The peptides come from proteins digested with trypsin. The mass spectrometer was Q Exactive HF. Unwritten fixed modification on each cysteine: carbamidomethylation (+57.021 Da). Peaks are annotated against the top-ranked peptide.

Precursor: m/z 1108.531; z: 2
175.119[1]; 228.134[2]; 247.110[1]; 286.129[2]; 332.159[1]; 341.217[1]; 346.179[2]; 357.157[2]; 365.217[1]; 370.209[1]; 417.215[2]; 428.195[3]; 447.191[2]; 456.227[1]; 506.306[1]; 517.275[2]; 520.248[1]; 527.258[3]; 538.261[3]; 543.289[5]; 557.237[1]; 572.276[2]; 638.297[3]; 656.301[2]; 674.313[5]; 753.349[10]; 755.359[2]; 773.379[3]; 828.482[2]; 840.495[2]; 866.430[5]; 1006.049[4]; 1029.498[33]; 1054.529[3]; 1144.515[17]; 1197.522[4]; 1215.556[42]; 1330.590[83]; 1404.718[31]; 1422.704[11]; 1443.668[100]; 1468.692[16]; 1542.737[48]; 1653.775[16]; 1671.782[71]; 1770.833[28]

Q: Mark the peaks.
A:
  175.119 y1 +R
  538.261 y4 +AYE
  753.349 y6 +NT
  866.430 y7 +I
  1029.498 y8 +Y
  1144.515 y9 +D
  1215.556 y10 +A
  1330.590 y11 +D
  1443.668 y12 +I
  1542.737 y13 +V
  1671.782 y14 +E
  1770.833 y15 +V
  228.134 b3 +GVA
  674.313 b7
  773.379 b8 +V
  520.248 y4-H2O
  1653.775 y14-H2O
  428.195 b5-H2O
  527.258 b6-H2O
  656.301 b7-H2O
  1054.529 b11-H2O
  447.191 internal-SMVE

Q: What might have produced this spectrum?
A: GVASMVEVIDADYINTAYER, probability 0.99

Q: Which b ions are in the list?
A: b3, b7 and b8.

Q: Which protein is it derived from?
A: Enoyl reductase (ER) domain-containing protein (PPAR00522_LOCUS9525, A0A7S0UZI6, Polytomella parva), residues 390 to 409.

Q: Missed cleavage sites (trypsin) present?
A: It has none.

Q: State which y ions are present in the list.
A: y1, y4, y6, y7, y8, y9, y10, y11, y12, y13, y14 and y15.